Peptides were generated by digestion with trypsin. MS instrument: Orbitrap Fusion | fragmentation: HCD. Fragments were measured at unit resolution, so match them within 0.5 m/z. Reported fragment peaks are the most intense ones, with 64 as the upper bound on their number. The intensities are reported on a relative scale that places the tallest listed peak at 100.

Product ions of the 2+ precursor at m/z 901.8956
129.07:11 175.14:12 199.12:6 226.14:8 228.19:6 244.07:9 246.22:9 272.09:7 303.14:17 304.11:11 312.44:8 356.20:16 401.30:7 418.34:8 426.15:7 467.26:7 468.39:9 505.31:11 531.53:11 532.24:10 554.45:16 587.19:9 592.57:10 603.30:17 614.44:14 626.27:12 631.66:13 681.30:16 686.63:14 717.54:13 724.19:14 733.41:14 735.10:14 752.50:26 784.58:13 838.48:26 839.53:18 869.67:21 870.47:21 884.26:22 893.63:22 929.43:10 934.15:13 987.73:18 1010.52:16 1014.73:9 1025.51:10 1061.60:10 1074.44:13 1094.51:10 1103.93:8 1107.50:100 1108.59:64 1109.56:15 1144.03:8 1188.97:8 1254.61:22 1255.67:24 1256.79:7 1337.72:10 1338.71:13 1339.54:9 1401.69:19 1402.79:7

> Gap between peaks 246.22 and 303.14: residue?
The residue mass of glycine (G) is 57.02, which matches the gap of 56.92.

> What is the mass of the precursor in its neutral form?
It comes to 1801.777 Da, via (m/z − 1.00728) × 2.

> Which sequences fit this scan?
MNGVM[+15.9949]FPGNSPSYTER 98%

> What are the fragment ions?
y1 (175.14); b2-H2O (228.19); b2 (246.22); b3 (303.14); b5-NH3 (532.24); y10++ (554.45); y6 (752.50); y9 (1010.52); y10 (1107.50); y10 13C (1108.59); y11 (1254.61); y12 (1401.69); y12 13C (1402.79)

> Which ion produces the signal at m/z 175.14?
m/z 175.14 represents y1, namely the last residue (R), charge 1+.

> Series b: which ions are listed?
b2 and b3.

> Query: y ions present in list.
y1, y6, y9, y10, y11 and y12.

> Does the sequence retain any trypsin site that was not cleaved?
Zero missed sites.